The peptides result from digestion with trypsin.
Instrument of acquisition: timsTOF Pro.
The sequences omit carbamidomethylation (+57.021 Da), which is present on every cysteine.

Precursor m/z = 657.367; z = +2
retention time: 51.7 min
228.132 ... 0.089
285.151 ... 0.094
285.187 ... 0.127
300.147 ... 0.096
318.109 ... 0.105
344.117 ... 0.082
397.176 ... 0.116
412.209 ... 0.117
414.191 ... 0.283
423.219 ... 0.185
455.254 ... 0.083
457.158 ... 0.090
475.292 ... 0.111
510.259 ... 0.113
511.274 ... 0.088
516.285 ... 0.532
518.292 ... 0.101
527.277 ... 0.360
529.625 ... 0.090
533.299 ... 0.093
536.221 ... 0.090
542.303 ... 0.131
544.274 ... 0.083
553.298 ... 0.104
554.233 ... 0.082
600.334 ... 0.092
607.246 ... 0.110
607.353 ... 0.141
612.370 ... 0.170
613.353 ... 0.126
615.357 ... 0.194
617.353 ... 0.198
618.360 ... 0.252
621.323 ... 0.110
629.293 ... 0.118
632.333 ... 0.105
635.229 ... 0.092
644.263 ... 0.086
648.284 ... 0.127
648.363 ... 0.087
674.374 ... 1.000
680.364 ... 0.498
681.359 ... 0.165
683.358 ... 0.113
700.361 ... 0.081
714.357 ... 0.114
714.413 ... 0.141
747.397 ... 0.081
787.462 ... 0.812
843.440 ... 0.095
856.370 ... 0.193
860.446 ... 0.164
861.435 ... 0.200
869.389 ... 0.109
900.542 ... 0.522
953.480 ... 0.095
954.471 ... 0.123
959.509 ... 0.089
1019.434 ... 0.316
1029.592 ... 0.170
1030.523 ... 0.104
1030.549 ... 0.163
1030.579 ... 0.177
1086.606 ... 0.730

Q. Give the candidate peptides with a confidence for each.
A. NLGELIGTLNAAK (99%)

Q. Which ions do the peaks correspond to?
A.
- 674.374: y7
- 787.462: y8
- 1086.606: y11
- 900.542: y9
- 680.364: b7-NH3
- 527.277: b5
- 414.191: b4
- 617.353: y6
- 1029.592: y10
- 397.176: b4-NH3
- 510.259: b5-NH3
- 285.151: b3
- 600.334: y6-NH3
- 228.132: b2
- 648.363: p-H2O 2+

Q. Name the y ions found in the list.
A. y6, y7, y8, y9, y10 and y11.

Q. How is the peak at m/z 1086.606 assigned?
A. m/z 1086.606 is due to y11, that is, the last 11 residues (GELIGTLNAAK), charge 1+.

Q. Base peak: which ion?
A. Assignment for m/z 674.374: y7, i.e. the last 7 residues (GTLNAAK), charge 1+.

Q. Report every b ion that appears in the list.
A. b2, b3, b4 and b5.